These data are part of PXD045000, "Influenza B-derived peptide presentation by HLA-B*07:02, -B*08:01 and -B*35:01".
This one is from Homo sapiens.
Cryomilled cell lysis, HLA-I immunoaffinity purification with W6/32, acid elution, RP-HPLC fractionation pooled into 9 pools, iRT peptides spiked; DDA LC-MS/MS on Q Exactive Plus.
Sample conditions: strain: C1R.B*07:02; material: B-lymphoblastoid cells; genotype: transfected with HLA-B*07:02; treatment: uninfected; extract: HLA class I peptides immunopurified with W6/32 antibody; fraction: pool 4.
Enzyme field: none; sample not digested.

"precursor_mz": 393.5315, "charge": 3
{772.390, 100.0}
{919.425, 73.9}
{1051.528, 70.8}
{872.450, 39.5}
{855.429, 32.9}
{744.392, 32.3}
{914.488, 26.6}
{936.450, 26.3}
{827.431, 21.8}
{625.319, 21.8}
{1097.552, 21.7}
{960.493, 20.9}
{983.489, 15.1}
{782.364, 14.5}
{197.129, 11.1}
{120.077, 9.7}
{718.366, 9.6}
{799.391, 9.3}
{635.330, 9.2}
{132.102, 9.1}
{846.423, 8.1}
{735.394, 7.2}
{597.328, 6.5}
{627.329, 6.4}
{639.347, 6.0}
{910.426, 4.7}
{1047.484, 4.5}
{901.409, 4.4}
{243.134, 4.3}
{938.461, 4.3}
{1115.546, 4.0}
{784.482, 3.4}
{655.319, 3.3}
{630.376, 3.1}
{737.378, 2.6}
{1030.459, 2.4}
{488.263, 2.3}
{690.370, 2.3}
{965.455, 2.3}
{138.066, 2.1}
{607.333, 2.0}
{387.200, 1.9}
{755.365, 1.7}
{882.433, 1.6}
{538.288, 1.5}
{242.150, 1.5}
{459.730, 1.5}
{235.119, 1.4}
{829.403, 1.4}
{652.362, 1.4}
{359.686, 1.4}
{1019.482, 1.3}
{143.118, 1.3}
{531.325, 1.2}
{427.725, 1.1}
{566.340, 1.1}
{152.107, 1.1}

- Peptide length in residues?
  Peptide length = 9 residues.

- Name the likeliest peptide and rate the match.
  HPRAYFM[Oxidation]QL
Confidence: firm
Alternatives: none found

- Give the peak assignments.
  y(1) 132.102; b(2) 235.119; y(2)-H2O 242.150; y(2)-NH3 243.134; internal-PRAY 488.263; a(5) 597.328; b(5) 625.319; internal-PRAYF 635.330; a(6) 744.392; b(6)-NH3 755.365; b(6) 772.390; internal-PRAYFM[Oxidation] 782.364; b(7)-CH4SO 855.429; b(7)-H2O 901.409; b(7) 919.425; b(8)-CH4SO 983.489; b(8)-NH3 1030.459; b(8) 1047.484

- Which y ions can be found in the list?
  y1.